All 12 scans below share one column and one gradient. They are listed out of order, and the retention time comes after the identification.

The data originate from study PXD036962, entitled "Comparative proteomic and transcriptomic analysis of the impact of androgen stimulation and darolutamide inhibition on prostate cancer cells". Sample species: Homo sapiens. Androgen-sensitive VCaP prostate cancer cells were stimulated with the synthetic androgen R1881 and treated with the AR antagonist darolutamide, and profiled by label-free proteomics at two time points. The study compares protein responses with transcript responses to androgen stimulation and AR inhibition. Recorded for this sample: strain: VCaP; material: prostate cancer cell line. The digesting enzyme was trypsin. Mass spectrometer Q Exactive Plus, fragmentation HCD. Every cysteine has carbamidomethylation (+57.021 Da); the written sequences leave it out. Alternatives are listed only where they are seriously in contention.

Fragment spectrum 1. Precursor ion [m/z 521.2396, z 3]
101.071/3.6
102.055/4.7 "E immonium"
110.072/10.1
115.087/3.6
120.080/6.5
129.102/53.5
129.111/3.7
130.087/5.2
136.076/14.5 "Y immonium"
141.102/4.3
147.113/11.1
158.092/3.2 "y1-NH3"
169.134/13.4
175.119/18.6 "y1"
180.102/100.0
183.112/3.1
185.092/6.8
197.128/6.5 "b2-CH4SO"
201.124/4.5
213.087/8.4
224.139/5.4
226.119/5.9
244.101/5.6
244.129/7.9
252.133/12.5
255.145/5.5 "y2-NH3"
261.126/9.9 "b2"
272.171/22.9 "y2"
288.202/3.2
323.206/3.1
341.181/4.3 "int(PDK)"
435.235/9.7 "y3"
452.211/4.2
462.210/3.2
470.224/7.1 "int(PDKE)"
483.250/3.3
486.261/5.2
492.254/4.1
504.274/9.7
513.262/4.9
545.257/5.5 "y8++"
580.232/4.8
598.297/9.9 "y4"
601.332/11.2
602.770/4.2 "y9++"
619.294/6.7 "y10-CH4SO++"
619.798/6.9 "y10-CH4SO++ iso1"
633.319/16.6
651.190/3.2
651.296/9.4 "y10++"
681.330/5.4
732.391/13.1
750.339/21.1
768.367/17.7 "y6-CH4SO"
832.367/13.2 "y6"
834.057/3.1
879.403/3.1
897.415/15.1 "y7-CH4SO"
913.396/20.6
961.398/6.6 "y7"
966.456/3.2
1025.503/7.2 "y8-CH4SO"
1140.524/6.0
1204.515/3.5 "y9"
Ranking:
* LM[Oxidation]PDKESM[Oxidation]YYPR: 0.99
RT: 35.2 min

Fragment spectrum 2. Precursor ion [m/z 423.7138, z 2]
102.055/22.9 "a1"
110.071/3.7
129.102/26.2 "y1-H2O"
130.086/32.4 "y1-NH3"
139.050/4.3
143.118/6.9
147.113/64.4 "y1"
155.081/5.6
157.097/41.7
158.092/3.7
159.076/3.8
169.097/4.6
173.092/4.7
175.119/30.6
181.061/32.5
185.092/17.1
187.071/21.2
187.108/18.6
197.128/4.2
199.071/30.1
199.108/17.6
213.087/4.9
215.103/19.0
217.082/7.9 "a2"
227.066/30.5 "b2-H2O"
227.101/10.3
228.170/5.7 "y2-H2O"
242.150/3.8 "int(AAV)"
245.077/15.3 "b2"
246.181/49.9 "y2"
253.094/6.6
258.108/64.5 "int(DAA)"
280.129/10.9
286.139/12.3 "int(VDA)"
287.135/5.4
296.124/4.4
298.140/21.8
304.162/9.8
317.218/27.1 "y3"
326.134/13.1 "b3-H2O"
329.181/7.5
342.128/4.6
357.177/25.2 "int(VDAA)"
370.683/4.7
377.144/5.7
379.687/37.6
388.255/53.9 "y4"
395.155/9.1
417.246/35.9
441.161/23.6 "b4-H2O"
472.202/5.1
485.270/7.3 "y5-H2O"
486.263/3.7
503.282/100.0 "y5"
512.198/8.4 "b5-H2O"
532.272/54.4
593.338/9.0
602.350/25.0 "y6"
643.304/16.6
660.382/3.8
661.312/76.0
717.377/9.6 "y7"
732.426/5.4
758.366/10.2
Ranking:
* EDVDAAVK: 0.99
Likely interfering peptide: SPEDLER, 2+, precursor 423.20. Ions: 175.12 [y1], 185.09 [b2], 304.16 [y2], 417.25 [y3], 532.27 [y4], 661.31 [y5], 758.37 [y6]
RT: 26.6 min

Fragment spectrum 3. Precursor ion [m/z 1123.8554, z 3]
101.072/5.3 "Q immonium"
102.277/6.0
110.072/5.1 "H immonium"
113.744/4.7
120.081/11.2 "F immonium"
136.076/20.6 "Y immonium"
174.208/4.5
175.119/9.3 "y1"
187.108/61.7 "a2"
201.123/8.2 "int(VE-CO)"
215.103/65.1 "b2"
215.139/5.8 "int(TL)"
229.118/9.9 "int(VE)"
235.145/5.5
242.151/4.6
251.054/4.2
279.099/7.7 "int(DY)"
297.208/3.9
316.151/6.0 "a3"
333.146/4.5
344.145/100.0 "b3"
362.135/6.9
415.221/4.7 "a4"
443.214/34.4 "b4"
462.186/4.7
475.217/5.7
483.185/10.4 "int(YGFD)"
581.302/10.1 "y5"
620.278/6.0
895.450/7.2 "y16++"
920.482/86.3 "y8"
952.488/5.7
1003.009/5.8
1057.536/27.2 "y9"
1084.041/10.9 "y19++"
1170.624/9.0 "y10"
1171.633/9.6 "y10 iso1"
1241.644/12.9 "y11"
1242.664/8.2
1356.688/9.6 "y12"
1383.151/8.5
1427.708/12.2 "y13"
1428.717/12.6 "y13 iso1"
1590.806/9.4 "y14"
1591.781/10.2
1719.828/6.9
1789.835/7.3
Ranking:
* DVEVYGFDYDYTLAQYADALHPEIFSTAR: 0.99
RT: 98.5 min

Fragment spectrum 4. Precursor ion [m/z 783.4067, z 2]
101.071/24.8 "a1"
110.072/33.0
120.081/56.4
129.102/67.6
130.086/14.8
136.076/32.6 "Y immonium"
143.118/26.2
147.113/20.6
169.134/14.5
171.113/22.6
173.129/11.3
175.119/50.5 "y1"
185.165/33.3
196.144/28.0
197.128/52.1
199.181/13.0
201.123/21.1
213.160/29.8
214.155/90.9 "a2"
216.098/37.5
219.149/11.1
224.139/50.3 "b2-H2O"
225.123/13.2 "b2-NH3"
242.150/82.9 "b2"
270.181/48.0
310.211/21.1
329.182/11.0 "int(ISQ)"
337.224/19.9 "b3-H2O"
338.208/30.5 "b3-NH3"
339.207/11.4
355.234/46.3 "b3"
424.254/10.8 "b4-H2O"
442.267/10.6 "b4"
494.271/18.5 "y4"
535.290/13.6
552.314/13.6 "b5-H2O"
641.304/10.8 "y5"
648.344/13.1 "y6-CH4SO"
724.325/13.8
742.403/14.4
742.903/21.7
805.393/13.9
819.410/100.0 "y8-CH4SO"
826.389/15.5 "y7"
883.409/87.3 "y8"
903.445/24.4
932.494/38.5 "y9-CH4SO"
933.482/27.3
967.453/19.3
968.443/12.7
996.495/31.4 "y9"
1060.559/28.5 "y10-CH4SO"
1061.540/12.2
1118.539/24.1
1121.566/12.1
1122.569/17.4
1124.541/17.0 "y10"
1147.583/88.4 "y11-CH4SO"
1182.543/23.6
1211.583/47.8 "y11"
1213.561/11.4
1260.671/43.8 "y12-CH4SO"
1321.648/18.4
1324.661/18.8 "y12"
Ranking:
* QLISQIGNAM[Oxidation]GYVR: 0.99
RT: 58.0 min

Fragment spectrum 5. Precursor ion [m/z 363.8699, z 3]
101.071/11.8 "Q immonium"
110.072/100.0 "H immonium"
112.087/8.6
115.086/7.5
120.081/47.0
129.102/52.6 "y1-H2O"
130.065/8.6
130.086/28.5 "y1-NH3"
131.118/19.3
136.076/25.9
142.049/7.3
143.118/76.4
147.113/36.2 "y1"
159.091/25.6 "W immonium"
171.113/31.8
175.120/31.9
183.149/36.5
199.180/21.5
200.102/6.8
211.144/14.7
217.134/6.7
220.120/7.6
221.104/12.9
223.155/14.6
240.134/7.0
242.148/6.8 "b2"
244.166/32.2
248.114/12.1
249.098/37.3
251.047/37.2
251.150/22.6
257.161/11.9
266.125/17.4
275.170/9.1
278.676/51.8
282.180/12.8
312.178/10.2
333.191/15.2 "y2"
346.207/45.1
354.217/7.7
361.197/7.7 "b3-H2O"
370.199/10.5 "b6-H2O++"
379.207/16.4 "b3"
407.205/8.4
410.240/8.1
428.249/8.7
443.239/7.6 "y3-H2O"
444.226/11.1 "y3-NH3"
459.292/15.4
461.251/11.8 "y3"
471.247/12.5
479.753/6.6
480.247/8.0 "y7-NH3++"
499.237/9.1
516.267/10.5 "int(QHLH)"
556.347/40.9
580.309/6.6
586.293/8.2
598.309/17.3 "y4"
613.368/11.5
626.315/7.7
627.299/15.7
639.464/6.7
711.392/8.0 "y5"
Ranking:
* LQHLHQWK: 0.99
RT: 25.8 min

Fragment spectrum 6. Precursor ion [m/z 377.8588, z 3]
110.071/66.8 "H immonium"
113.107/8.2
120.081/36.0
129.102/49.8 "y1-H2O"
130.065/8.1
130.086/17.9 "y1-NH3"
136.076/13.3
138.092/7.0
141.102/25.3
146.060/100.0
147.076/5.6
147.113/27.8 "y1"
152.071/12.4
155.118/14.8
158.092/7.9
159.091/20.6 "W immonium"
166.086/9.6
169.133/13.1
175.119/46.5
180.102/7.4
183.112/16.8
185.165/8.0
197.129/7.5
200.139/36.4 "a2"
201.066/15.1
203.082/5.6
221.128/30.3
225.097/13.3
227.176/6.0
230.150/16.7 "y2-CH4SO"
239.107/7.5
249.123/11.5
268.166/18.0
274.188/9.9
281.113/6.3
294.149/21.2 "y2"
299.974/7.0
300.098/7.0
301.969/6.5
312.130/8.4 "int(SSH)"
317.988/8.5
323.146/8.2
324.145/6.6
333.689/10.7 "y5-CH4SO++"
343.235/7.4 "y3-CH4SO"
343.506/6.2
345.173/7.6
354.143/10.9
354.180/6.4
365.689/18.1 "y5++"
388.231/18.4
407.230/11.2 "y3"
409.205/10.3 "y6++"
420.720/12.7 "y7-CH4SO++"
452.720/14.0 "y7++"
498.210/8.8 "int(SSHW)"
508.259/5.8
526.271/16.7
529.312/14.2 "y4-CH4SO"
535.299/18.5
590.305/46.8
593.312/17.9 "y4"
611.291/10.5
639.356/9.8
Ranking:
* NLSSHWLM[Oxidation]K: 0.99
RT: 44.8 min

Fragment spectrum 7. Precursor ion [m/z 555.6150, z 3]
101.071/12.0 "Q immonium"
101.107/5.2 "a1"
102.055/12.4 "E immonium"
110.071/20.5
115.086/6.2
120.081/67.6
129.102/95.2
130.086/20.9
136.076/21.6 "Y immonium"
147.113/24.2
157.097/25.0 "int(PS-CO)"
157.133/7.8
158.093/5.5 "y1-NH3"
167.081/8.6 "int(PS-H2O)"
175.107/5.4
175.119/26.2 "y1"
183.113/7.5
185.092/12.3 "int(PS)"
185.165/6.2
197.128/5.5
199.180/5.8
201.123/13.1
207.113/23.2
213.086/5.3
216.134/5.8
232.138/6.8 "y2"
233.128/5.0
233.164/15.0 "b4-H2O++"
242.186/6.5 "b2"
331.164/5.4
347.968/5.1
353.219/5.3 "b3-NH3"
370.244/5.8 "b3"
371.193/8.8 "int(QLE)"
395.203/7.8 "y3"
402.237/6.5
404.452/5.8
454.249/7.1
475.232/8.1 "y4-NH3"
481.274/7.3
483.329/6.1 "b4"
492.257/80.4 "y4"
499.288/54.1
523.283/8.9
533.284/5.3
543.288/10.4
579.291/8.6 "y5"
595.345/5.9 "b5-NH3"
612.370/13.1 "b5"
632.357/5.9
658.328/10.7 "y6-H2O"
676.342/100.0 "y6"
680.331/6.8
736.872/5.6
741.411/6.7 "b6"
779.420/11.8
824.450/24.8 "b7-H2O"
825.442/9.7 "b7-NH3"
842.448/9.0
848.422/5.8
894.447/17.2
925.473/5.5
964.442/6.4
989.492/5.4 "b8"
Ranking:
* KLQLEETM[Oxidation]PSPYGR: 0.99
RT: 43.2 min

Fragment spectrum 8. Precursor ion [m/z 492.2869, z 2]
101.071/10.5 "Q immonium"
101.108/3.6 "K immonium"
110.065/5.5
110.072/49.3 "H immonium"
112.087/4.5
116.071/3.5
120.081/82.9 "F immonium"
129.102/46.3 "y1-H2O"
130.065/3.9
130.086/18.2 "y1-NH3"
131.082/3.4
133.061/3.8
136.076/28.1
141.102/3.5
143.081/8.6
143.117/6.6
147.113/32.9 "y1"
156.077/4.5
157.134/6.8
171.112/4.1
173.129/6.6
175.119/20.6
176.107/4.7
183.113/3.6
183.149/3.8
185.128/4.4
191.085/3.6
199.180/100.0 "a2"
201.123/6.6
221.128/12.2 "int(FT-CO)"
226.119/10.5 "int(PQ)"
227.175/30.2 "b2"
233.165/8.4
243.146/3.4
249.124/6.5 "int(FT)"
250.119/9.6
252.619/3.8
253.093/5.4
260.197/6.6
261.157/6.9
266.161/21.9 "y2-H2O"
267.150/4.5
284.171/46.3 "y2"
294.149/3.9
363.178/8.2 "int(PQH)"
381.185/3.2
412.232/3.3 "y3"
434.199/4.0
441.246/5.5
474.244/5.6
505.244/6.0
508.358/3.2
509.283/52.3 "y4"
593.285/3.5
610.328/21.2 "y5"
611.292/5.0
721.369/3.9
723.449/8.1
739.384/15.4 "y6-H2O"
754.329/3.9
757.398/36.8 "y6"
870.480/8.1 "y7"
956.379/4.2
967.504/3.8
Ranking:
* LLFTPQHK: 0.99
RT: 43.3 min

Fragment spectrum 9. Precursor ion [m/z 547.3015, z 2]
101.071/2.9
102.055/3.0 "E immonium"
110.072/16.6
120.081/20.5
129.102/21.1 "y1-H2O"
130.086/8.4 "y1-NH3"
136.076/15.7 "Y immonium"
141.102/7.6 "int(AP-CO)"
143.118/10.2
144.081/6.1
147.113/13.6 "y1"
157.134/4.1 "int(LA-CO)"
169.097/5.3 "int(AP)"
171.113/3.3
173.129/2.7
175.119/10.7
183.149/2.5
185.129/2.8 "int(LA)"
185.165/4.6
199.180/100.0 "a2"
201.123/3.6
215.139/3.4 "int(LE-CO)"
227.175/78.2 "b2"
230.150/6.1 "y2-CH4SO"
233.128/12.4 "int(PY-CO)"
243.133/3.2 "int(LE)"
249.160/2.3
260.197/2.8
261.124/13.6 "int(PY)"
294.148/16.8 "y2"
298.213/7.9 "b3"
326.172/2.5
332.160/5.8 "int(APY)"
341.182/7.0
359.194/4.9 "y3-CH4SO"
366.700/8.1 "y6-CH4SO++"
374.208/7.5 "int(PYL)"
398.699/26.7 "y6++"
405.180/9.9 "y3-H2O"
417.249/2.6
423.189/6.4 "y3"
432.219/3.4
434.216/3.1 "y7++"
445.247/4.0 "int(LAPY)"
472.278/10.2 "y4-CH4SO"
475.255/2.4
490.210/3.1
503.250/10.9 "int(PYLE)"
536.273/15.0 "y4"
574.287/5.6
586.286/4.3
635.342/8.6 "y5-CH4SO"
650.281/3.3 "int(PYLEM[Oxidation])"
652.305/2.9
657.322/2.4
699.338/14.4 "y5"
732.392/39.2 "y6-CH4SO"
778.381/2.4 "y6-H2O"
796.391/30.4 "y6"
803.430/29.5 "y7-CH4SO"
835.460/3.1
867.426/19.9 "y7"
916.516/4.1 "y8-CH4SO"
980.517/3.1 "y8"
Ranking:
* ILAPYLEM[Oxidation]K: 0.99
RT: 56.4 min

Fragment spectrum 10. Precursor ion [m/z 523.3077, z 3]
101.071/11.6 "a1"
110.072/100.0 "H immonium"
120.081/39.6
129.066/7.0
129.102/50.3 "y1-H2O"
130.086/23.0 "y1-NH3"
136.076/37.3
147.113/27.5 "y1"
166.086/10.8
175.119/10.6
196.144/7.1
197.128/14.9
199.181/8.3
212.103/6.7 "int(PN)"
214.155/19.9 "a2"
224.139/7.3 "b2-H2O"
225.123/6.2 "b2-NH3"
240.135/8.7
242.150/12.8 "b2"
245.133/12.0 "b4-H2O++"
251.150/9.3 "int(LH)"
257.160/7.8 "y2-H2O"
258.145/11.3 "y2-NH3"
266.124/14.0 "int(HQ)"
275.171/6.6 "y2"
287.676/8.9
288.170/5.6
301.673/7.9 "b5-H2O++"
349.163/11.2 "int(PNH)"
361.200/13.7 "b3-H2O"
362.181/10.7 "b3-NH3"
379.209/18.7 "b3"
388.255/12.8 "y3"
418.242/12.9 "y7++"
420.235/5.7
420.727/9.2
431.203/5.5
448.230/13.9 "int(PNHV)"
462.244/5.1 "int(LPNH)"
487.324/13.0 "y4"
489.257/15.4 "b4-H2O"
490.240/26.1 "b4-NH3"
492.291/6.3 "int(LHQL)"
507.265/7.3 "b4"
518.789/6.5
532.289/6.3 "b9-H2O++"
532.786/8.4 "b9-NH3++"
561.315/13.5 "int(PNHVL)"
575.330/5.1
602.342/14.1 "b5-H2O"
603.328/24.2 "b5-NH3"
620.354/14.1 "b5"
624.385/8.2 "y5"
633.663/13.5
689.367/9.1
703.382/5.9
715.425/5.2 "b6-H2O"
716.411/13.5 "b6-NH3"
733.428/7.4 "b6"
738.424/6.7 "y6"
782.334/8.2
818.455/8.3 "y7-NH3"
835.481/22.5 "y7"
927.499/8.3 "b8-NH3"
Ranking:
* QLHQLLPNHVLQK: 0.99
RT: 47.0 min

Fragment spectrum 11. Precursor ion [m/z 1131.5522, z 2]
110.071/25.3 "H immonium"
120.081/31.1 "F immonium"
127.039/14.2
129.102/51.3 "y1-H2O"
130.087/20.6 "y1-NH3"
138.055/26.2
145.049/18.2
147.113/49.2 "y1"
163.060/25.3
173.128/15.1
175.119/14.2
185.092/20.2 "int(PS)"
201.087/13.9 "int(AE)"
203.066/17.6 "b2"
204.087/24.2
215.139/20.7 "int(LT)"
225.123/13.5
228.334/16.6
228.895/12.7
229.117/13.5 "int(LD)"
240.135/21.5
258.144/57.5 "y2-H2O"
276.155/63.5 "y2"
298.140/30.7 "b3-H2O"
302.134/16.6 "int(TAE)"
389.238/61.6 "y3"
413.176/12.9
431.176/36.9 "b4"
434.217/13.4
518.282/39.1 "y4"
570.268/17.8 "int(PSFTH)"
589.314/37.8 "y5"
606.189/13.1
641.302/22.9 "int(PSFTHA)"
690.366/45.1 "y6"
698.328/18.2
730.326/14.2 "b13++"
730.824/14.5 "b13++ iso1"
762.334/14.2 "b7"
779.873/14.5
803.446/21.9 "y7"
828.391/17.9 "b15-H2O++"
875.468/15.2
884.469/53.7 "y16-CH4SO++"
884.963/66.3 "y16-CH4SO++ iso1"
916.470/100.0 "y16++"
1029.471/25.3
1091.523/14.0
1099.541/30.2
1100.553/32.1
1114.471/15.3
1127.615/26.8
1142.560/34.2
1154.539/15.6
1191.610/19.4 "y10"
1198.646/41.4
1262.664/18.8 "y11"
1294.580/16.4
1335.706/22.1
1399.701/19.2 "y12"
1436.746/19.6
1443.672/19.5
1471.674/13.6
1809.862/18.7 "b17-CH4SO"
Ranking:
* DSLDPSFTHAM[Oxidation]QLLTAEIEK: 0.99
RT: 83.6 min

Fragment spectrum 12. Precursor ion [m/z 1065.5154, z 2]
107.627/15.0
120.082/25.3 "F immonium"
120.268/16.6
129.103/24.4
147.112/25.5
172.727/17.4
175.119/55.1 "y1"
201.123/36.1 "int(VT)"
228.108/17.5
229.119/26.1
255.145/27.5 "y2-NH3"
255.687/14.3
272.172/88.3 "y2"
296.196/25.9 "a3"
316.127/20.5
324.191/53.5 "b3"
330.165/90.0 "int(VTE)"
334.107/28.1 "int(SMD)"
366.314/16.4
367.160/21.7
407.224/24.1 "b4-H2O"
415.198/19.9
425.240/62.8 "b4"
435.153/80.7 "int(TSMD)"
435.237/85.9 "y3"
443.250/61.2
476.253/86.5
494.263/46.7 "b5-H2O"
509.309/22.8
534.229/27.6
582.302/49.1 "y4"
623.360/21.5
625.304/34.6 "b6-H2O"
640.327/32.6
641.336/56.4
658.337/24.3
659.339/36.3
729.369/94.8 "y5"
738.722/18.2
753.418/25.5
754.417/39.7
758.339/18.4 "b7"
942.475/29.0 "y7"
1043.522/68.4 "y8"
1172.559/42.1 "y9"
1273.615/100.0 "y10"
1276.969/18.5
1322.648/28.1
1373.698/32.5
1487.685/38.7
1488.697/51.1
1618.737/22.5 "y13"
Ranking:
* [Gln->pyro-Glu]-QLVTSMDVTETNVFFYPR: 0.99
RT: 98.5 min